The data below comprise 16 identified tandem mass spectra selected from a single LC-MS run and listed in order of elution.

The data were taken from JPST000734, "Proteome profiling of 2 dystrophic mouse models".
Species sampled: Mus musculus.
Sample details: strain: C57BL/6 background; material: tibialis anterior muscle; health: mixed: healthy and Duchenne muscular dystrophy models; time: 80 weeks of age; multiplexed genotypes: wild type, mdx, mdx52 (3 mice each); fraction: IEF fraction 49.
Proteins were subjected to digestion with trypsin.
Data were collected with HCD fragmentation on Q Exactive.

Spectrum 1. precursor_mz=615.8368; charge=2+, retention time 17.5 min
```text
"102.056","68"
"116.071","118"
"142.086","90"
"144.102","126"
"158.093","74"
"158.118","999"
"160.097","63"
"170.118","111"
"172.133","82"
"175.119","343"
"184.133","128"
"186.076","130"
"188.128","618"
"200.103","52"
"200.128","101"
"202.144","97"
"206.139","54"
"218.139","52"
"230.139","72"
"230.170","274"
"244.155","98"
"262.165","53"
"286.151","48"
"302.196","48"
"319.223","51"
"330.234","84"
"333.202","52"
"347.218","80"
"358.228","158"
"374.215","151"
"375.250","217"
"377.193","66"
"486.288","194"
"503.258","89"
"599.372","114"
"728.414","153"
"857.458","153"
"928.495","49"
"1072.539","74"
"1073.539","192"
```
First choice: (+229.16)-QQLEEAQR, probability 99%
Mods: a TMT 6/10/11-plex tag on the N-terminus
Formula: C48[13C]4H88N15[15N]O18
Precursor error: +1.9 ppm
Matched intensity: 34%
Bonds covered: 7 of 7
Marked peaks: 175.119: y1 +R | 374.215: y3 +AQ | 503.258: y4 +E | 358.228: b1 +(+229.16)-Q | 486.288: b2 +Q | 599.372: b3 +L | 728.414: b4 +E | 857.458: b5 +E | 928.495: b6 +A | 158.093: y1-NH3 | 286.151: y2-NH3 | 330.234: a1 | 102.056: imm(E) | 230.170: whole tag

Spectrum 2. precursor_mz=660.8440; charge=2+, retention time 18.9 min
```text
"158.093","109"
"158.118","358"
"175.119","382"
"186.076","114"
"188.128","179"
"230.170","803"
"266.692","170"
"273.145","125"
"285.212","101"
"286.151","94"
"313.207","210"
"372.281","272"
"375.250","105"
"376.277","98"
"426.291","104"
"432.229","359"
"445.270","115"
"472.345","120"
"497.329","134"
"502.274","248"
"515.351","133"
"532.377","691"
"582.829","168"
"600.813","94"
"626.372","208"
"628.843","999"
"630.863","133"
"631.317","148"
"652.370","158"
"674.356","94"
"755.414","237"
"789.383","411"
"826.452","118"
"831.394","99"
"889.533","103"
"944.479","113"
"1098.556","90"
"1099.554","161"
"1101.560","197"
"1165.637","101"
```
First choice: (+229.16)-M(+15.99)IAEEAQQR, probability 90%
Mods: a TMT 6/10/11-plex tag on the N-terminus and oxidation on M1
Formula: C51[13C]4H94N15[15N]O19S
Precursor error: +2.1 ppm
Matched intensity: 44%
Bonds covered: 5 of 8
Marked peaks: 175.119: y1 +R | 502.274: y4 +AQQ | 631.317: y5 +E | 831.394: y7 +AE | 944.479: y8 +I | 158.093: y1-NH3 | 286.151: y2-NH3 | 426.291: b2-CH4SO | 497.329: b3-CH4SO | 626.372: b4-CH4SO | 755.414: b5-CH4SO | 826.452: b6-CH4SO | 628.843: parent-CH4SO++ | 230.170: whole tag

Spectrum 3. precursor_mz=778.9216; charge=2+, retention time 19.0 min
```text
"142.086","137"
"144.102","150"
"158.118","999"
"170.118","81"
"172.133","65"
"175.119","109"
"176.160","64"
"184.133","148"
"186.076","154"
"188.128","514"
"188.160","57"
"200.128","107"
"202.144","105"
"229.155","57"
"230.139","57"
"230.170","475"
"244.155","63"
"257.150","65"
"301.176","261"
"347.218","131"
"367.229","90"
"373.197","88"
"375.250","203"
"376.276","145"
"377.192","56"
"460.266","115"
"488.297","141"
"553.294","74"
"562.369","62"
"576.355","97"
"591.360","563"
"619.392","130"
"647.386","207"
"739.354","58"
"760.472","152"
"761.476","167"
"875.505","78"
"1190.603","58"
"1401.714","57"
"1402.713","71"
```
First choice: (+229.16)-HGEEGIEAEK(+229.16), probability 90%
Mods: a TMT 6/10/11-plex tag on the N-terminus and a TMT 6/10/11-plex tag on K10
Formula: C61[13C]8H111N15[15N]2O23
Precursor error: +2.5 ppm
Matched intensity: 19%
Bonds covered: 6 of 9
Marked peaks: 376.276: y1 +K(+229.16) | 576.355: y3 +AE | 875.505: y6 +GIE | 1190.603: y9 +GEE | 367.229: b1 +(+229.16)-H | 553.294: b3 +GE | 739.354: b5 +EG | 488.297: y2-NH3 | 230.170: whole tag

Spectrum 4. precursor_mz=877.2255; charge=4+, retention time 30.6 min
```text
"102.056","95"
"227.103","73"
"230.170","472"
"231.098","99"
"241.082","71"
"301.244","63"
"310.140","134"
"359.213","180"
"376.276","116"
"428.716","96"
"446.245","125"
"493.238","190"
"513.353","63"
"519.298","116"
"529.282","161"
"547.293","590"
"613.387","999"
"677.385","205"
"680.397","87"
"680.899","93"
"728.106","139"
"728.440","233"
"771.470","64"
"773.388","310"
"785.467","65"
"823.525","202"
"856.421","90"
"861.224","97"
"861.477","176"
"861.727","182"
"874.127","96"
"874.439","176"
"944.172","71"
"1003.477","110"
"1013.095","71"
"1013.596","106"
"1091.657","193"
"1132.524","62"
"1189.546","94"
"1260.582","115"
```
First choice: (+229.16)-ESTPETEEGAPTTSEEK(+229.16)K(+229.16)PIPGM(+15.99)K(+229.16), probability 90%
Mods: a TMT 6/10/11-plex tag on the N-terminus, a TMT 6/10/11-plex tag on K17, a TMT 6/10/11-plex tag on K18, oxidation on M23 and a TMT 6/10/11-plex tag on K24
Formula: C140[13C]16H257N31[15N]4O52S
Precursor error: +1.4 ppm
Matched intensity: 70%
Bonds covered: 11 of 23
Marked peaks: 376.276: y1 +K(+229.16) | 677.385: y4 +PGM(+15.99) | 359.213: b1 +(+229.16)-E | 446.245: b2 +S | 547.293: b3 +T | 773.388: b5 +PE | 874.439: b6 +T | 1003.477: b7 +E | 1132.524: b8 +E | 1189.546: b9 +G | 1260.582: b10 +A | 613.387: y4-CH4SO | 823.525: y6-CH4SO | 529.282: b3-H2O | 856.421: b6-H2O | 519.298: a3 | 861.224: parent-CH4SO++++ | 102.056: imm(E) | 230.170: whole tag | 861.477: parent-CH4SO++++ 13C | 861.727: parent-CH4SO++++ 13C2

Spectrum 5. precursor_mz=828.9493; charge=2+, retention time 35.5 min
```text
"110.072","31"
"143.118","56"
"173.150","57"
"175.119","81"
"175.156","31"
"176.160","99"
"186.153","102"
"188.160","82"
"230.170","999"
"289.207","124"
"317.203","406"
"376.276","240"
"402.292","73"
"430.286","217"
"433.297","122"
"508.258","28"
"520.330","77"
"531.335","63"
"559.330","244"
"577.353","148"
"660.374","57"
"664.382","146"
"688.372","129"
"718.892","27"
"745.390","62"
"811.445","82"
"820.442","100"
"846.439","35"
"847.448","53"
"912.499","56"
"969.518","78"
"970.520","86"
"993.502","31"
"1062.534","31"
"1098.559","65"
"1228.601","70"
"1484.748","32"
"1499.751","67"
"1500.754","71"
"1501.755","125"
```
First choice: (+229.16)-SLEEGTFSGSGK(+229.16), probability 99%
Mods: a TMT 6/10/11-plex tag on the N-terminus and a TMT 6/10/11-plex tag on K12
Formula: C66[13C]8H119N15[15N]2O25
Precursor error: +4.1 ppm
Matched intensity: 76%
Bonds covered: 11 of 11
Marked peaks: 376.276: y1 +K(+229.16) | 433.297: y2 +G | 520.330: y3 +S | 577.353: y4 +G | 664.382: y5 +S | 811.445: y6 +F | 912.499: y7 +T | 969.518: y8 +G | 1098.559: y9 +E | 317.203: b1 +(+229.16)-S | 430.286: b2 +L | 559.330: b3 +E | 688.372: b4 +E | 745.390: b5 +G | 846.439: b6 +T | 993.502: b7 +F | 1062.534: b8-H2O | 289.207: a1 | 402.292: a2 | 531.335: a3 | 660.374: a4 | 230.170: whole tag | 970.520: y8 13C

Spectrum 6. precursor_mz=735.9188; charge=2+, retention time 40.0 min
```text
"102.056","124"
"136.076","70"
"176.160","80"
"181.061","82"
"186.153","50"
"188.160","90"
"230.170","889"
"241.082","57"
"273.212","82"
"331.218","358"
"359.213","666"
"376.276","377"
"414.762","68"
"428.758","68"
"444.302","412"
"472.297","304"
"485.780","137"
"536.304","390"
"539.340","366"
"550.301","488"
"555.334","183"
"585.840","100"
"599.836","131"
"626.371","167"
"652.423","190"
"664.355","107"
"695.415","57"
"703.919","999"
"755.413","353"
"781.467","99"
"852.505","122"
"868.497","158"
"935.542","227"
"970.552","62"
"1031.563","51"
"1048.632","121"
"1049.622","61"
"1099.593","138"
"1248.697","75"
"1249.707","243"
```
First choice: (+229.16)-EIM(+15.99)AEIYK(+229.16), probability 99%
Mods: a TMT 6/10/11-plex tag on the N-terminus, oxidation on M3 and a TMT 6/10/11-plex tag on K8
Formula: C61[13C]8H113N11[15N]2O19S
Precursor error: +1.7 ppm
Matched intensity: 69%
Bonds covered: 7 of 7
Marked peaks: 376.276: y1 +K(+229.16) | 539.340: y2 +Y | 652.423: y3 +I | 781.467: y4 +E | 852.505: y5 +A | 359.213: b1 +(+229.16)-E | 472.297: b2 +I | 935.542: y6-CH4SO | 555.334: b3-CH4SO | 626.371: b4-CH4SO | 755.413: b5-CH4SO | 868.497: b6-CH4SO | 1031.563: b7-CH4SO | 331.218: a1 | 444.302: a2 | 703.919: parent-CH4SO++ | 102.056: imm(E) | 136.076: imm(Y) | 230.170: whole tag

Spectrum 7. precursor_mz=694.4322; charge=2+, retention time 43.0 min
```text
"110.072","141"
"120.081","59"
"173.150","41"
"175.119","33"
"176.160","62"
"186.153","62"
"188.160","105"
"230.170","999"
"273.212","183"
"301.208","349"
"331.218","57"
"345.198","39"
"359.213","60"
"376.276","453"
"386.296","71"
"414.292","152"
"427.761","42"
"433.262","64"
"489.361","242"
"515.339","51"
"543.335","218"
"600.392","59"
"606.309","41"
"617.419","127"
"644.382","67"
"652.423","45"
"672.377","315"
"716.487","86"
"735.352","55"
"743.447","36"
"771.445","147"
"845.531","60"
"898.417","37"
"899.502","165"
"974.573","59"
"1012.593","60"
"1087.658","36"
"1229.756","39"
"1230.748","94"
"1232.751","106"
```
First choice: (+229.16)-ALEEVQLK(+229.16), probability 99%
Mods: a TMT 6/10/11-plex tag on the N-terminus and a TMT 6/10/11-plex tag on K8
Formula: C57[13C]8H112N12[15N]2O18
Precursor error: +0.7 ppm
Matched intensity: 77%
Bonds covered: 7 of 7
Marked peaks: 376.276: y1 +K(+229.16) | 489.361: y2 +L | 617.419: y3 +Q | 716.487: y4 +V | 845.531: y5 +E | 974.573: y6 +E | 1087.658: y7 +L | 301.208: b1 +(+229.16)-A | 414.292: b2 +L | 543.335: b3 +E | 672.377: b4 +E | 771.445: b5 +V | 899.502: b6 +Q | 1012.593: b7 +L | 600.392: y3-NH3 | 273.212: a1 | 386.296: a2 | 515.339: a3 | 644.382: a4 | 743.447: a5 | 230.170: whole tag

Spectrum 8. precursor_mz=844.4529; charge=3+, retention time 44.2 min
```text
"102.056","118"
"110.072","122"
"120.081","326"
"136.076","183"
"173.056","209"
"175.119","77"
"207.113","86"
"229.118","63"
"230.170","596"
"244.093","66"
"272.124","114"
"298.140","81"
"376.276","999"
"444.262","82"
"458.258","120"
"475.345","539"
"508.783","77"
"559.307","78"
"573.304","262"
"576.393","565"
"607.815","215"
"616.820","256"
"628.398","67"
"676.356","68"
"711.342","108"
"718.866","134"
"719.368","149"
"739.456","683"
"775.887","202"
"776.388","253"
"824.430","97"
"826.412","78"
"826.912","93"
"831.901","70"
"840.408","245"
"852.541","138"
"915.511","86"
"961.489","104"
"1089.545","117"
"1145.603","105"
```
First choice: (+229.16)-RLEASETESFGNEIYTVK(+229.16), probability 99%
Mods: a TMT 6/10/11-plex tag on the N-terminus and a TMT 6/10/11-plex tag on K18
Formula: C106[13C]8H181N25[15N]2O37
Precursor error: +1.9 ppm
Matched intensity: 80%
Bonds covered: 12 of 17
Marked peaks: 376.276: y1 +K(+229.16) | 475.345: y2 +V | 576.393: y3 +T | 739.456: y4 +Y | 852.541: y5 +I | 628.398: b3 +(+229.16)-RLE | 915.511: b6 +ASE | 458.258: b6++ | 508.783: b7++ +T | 1145.603: b8 +E | 573.304: b8++ | 616.820: b9++ +S | 718.866: b11++ +FG | 775.887: b12++ +N | 840.408: b13++ +E | 607.815: b9-H2O++ | 831.901: b13-NH3++ | 244.093: int(NE) | 102.056: imm(E) | 120.081: imm(F) | 136.076: imm(Y) | 230.170: whole tag | 719.368: b11++ 13C | 776.388: b12++ 13C

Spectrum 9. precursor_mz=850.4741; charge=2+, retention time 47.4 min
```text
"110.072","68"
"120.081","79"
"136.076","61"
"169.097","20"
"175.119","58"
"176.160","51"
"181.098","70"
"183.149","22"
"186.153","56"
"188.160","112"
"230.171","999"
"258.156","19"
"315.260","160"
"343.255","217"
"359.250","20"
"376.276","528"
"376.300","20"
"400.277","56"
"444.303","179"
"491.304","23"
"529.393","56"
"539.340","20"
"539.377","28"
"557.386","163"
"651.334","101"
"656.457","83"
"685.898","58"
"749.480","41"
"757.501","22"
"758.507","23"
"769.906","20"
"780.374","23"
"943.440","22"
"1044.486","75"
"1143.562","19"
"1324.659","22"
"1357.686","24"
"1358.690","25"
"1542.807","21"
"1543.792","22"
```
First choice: (+229.16)-ITLVTYEC(+57.02)DK(+229.16), probability 99%
Mods: a TMT 6/10/11-plex tag on the N-terminus, carbamidomethylation on C8 and a TMT 6/10/11-plex tag on K10
Formula: C70[13C]8H128N14[15N]2O23S
Precursor error: +4.0 ppm
Matched intensity: 77%
Bonds covered: 9 of 9
Marked peaks: 376.276: y1 +K(+229.16) | 491.304: y2 +D | 651.334: y3 +C(+57.02) | 780.374: y4 +E | 943.440: y5 +Y | 1044.486: y6 +T | 1143.562: y7 +V | 1357.686: y9 +TL | 343.255: b1 +(+229.16)-I | 444.303: b2 +T | 557.386: b3 +L | 656.457: b4 +V | 757.501: b5 +T | 1324.659: b9 | 359.250: y1-NH3 | 539.377: b3-H2O | 315.260: a1 | 529.393: a3 | 136.076: imm(Y) | 230.171: whole tag | 1358.690: y9 13C

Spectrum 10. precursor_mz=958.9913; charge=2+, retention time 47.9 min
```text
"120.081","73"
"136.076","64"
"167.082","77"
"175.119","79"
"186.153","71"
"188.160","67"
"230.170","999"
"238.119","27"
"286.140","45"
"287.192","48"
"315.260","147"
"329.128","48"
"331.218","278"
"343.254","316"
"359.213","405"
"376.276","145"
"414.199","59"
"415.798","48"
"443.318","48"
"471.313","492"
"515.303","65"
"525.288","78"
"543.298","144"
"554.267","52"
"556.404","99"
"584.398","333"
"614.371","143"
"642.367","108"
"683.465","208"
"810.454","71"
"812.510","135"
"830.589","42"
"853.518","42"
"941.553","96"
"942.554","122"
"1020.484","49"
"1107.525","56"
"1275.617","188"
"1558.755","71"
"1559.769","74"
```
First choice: (+229.16)-EPSVPAPC(+57.02)AVSAAFER, probability 90%
Mods: a TMT 6/10/11-plex tag on the N-terminus and carbamidomethylation on C8
Formula: C81[13C]4H134N21[15N]O26S
Precursor error: +0.8 ppm
Matched intensity: 51%
Bonds covered: 5 of 15
Marked peaks: 175.119: y1 +R | 1107.525: y10 | 554.267: y10++ | 1275.617: y12 +PA | 1558.755: y15 +PSV | 359.213: b1 +(+229.16)-E | 543.298: b3 +PS | 642.367: b4 +V | 810.454: b6 +PA | 525.288: b3-H2O | 331.218: a1 | 515.303: a3 | 614.371: a4 | 329.128: int(APC(+57.02)) | 120.081: imm(F) | 230.170: whole tag | 1559.769: y15 13C

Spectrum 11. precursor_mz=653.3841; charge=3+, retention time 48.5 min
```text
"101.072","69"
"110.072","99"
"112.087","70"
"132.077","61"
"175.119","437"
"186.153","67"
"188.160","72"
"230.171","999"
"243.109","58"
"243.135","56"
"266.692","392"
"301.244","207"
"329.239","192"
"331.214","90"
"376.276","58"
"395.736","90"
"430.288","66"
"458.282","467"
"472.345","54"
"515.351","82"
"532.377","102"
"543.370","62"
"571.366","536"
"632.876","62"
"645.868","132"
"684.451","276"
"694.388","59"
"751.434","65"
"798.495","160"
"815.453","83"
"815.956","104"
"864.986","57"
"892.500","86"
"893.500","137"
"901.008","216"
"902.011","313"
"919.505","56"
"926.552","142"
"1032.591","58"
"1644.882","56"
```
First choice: (+229.16)-VELLNQLEEEK(+229.16)R, probability 99%
Mods: a TMT 6/10/11-plex tag on the N-terminus and a TMT 6/10/11-plex tag on K11
Formula: C80[13C]8H150N20[15N]2O27
Precursor error: +2.8 ppm
Matched intensity: 76%
Bonds covered: 11 of 11
Marked peaks: 175.119: y1 +R | 532.377: y2 +K(+229.16) | 266.692: y2++ | 331.214: y3++ +E | 395.736: y4++ +E | 919.505: y5 +E | 1032.591: y6 +L | 694.388: y9++ +LNQ | 815.453: y11++ +EL | 329.239: b1 +(+229.16)-V | 458.282: b2 +E | 571.366: b3 +L | 684.451: b4 +L | 798.495: b5 +N | 926.552: b6 +Q | 515.351: y2-NH3 | 301.244: a1 | 430.288: a2 | 543.370: a3 | 243.109: int(NQ) | 243.135: int(EL) | 101.072: imm(Q) | 112.087: imm(R-NH3) | 230.171: whole tag | 815.956: y11++ 13C

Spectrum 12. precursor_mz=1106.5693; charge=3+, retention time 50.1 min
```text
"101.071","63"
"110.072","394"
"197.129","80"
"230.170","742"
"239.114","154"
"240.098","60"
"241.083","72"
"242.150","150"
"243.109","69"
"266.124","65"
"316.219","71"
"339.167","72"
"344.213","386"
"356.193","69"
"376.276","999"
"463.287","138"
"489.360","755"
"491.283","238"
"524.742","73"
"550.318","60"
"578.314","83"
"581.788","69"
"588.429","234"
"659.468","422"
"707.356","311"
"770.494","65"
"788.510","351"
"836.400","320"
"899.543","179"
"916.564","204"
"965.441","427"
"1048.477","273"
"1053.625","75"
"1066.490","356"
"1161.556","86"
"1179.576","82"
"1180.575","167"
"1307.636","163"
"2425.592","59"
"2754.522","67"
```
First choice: (+229.16)-NFSEEETLQQLNQLNSC(+57.02)HQEAVLK(+229.16), probability 99%
Mods: a TMT 6/10/11-plex tag on the N-terminus, carbamidomethylation on C17 and a TMT 6/10/11-plex tag on K24
Formula: C136[13C]8H231N37[15N]2O48S
Precursor error: +2.9 ppm
Matched intensity: 90%
Bonds covered: 16 of 23
Marked peaks: 376.276: y1 +K(+229.16) | 489.360: y2 +L | 588.429: y3 +V | 659.468: y4 +A | 788.510: y5 +E | 916.564: y6 +Q | 1053.625: y7 +H | 344.213: b1 +(+229.16)-N | 491.283: b2 +F | 578.314: b3 +S | 707.356: b4 +E | 836.400: b5 +E | 965.441: b6 +E | 1066.490: b7 +T | 1179.576: b8 +L | 1307.636: b9 +Q | 770.494: y5-H2O | 899.543: y6-NH3 | 1048.477: b7-H2O | 1161.556: b8-H2O | 316.219: a1 | 463.287: a2 | 550.318: a3 | 242.150: int(LQ) | 243.109: int(NQ) | 266.124: int(HQ) | 356.193: int(QLN) | 101.071: imm(Q) | 110.072: imm(H) | 230.170: whole tag

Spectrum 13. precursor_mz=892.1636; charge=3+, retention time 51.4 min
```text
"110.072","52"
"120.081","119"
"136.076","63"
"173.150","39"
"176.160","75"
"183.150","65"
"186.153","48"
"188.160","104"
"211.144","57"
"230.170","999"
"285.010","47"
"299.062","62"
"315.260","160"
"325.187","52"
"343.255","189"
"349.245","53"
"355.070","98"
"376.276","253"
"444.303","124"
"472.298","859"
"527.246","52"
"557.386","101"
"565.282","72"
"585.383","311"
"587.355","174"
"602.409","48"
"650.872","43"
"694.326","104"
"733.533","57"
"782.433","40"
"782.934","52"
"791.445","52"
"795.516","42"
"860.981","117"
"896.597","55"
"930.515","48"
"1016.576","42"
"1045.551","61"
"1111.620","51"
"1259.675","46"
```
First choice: (+229.16)-LEIPLNSDFQDNYYK(+229.16)K(+229.16), probability 99%
Mods: a TMT 6/10/11-plex tag on the N-terminus, a TMT 6/10/11-plex tag on K15 and a TMT 6/10/11-plex tag on K16
Formula: C115[13C]12H195N24[15N]3O35
Precursor error: +2.5 ppm
Matched intensity: 77%
Bonds covered: 9 of 15
Marked peaks: 376.276: y1 +K(+229.16) | 733.533: y2 +K(+229.16) | 896.597: y3 +Y | 587.355: y5++ +NY | 782.433: y8++ +FQD | 1045.551: y13++ | 343.255: b1 +(+229.16)-L | 472.298: b2 +E | 585.383: b3 +I | 795.516: b5 +PL | 1111.620: b8 +NSD | 315.260: a1 | 444.303: a2 | 557.386: a3 | 183.150: int(IP-CO) | 211.144: int(IP) | 325.187: int(PLN) | 527.246: int(PLNSD) | 120.081: imm(F) | 136.076: imm(Y) | 230.170: whole tag | 782.934: y8++ 13C

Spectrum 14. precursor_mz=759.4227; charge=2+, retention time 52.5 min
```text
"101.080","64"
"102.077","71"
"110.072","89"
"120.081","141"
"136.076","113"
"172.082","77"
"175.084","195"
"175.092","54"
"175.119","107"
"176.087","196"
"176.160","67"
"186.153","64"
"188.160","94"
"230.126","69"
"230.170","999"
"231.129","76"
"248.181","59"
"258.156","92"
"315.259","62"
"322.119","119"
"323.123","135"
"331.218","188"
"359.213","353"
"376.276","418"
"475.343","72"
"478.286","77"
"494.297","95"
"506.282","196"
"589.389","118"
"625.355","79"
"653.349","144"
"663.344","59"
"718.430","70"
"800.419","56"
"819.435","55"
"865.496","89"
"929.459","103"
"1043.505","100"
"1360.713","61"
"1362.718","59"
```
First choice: (+229.16)-EFFFENVK(+229.16), probability 99%
Mods: a TMT 6/10/11-plex tag on the N-terminus and a TMT 6/10/11-plex tag on K8
Formula: C68[13C]8H110N12[15N]2O18
Precursor error: -1.5 ppm
Matched intensity: 60%
Bonds covered: 7 of 7
Marked peaks: 376.276: y1 +K(+229.16) | 475.343: y2 +V | 589.389: y3 +N | 718.430: y4 +E | 865.496: y5 +F | 359.213: b1 +(+229.16)-E | 506.282: b2 +F | 653.349: b3 +F | 800.419: b4 +F | 929.459: b5 +E | 1043.505: b6 +N | 331.218: a1 | 478.286: a2 | 625.355: a3 | 120.081: imm(F) | 230.170: whole tag

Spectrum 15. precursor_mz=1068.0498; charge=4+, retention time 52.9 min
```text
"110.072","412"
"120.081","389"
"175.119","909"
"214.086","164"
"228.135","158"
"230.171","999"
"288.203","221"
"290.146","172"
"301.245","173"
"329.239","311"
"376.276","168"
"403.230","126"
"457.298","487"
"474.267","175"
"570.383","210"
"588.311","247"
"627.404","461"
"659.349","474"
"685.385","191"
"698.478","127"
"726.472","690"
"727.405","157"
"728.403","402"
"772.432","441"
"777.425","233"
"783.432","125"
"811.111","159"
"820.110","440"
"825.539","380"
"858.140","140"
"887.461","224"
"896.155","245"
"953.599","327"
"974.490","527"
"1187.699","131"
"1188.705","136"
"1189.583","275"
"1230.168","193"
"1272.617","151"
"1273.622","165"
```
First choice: (+229.16)-VQIGVVQFSHENK(+229.16)EEFQLNTFM(+15.99)SQSDIANAIDR, probability 99%
Mods: a TMT 6/10/11-plex tag on the N-terminus, a TMT 6/10/11-plex tag on K13 and oxidation on M22
Formula: C181[13C]8H296N48[15N]2O60S
Precursor error: +2.9 ppm
Matched intensity: 88%
Bonds covered: 23 of 32
Marked peaks: 175.119: y1 +R | 290.146: y2 +D | 403.230: y3 +I | 474.267: y4 +A | 588.311: y5 +N | 659.349: y6 +A | 772.432: y7 +I | 887.461: y8 +D | 974.490: y9 +S | 1189.583: y11 +SQ | 329.239: b1 +(+229.16)-V | 457.298: b2 +Q | 570.383: b3 +I | 627.404: b4 +G | 726.472: b5 +V | 825.539: b6 +V | 953.599: b7 +Q | 1187.699: b9 +FS | 727.405: b11++ +HE | 685.385: b14+++ +NK(+229.16)E | 728.403: b15+++ +E | 777.425: b16+++ +F | 820.110: b17+++ +Q | 1272.617: y12-CH4SO | 301.245: a1 | 698.478: a5 | 228.135: int(VQ) | 110.072: imm(H) | 120.081: imm(F) | 230.171: whole tag | 1188.705: b9 13C | 1273.622: y12-CH4SO 13C

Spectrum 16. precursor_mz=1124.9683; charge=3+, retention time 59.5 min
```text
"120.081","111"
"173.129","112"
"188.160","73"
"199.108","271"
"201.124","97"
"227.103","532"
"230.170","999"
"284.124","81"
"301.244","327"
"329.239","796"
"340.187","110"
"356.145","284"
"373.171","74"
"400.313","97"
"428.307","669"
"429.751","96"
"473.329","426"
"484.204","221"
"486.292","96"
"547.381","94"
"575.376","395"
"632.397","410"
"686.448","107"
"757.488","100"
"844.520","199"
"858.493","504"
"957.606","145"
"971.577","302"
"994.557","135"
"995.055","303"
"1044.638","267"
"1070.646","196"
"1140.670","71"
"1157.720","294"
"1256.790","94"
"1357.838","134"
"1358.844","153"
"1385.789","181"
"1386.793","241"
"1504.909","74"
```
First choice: (+229.16)-VVFGPELVSLDPEEQFTVLSLSAGRPK(+229.16), probability 99%
Mods: a TMT 6/10/11-plex tag on the N-terminus and a TMT 6/10/11-plex tag on K27
Formula: C149[13C]8H252N34[15N]2O45
Precursor error: +2.5 ppm
Matched intensity: 96%
Bonds covered: 18 of 26
Marked peaks: 473.329: y2 +PK(+229.16) | 686.448: y4 +GR | 757.488: y5 +A | 844.520: y6 +S | 957.606: y7 +L | 1044.638: y8 +S | 1157.720: y9 +L | 1256.790: y10 +V | 1357.838: y11 +T | 1504.909: y12 +F | 994.557: y16++ | 329.239: b1 +(+229.16)-V | 428.307: b2 +V | 575.376: b3 +F | 632.397: b4 +G | 858.493: b6 +PE | 971.577: b7 +L | 1070.646: b8 +V | 1385.789: b11 +SLD | 301.244: a1 | 400.313: a2 | 547.381: a3 | 173.129: int(SL-CO) | 199.108: int(PE-CO) | 201.124: int(SL) | 227.103: int(PE) | 284.124: int(GPE) | 340.187: int(PEL) | 356.145: int(PEE) | 484.204: int(PEEQ) | 120.081: imm(F) | 230.170: whole tag | 995.055: y16++ 13C | 1358.844: y11 13C | 1386.793: b11 13C